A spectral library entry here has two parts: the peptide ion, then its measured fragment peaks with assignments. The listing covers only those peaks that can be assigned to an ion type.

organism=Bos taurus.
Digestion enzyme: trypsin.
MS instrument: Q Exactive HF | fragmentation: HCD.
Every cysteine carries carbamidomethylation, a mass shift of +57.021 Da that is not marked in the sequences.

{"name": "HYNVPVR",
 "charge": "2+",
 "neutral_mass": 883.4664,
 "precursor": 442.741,
 "peak_list": [[110.071, 100.0, "H immonium"], [112.086, 7.7, "R-NH3 immonium"], [136.075, 7.1, "Y immonium"], [158.092, 9.4, "y1-NH3"], [175.119, 44.8, "y1"], [273.135, 28.1, "a2"], [301.129, 18.0, "b2"], [354.213, 12.8, "y3-NH3"], [371.238, 8.8, "y3"], [584.349, 39.1, "y5"], [747.413, 69.4, "y6"]]}
Conf.: 0.99

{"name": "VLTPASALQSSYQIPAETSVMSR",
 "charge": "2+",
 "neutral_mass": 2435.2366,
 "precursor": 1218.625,
 "peak_list": [[175.119, 7.7, "y1"], [185.164, 6.7, "a2"], [213.160, 9.8, "b2"], [256.129, 8.3, "PAS internal"], [327.165, 8.9, "PASA internal"], [393.189, 5.2, "y3"], [440.253, 9.2, "PASAL internal"], [568.307, 11.5, "PASALQ internal"], [622.351, 6.4, "b7-H2O"], [640.366, 7.6, "b7"], [680.336, 9.9, "y6"], [809.379, 5.8, "y7"], [977.469, 100.0, "y9"], [1090.553, 19.3, "y10"], [1201.565, 9.5, "y11-NH3"], [1381.672, 11.4, "y12"], [1382.681, 13.0, "y12 iso1"], [1468.722, 11.9, "y13"], [1555.735, 21.9, "y14"], [1556.739, 33.1, "y14 iso1"], [1666.774, 5.7, "y15-NH3"], [1667.784, 8.4, "y15-NH3 iso1"]]}
Conf.: 0.99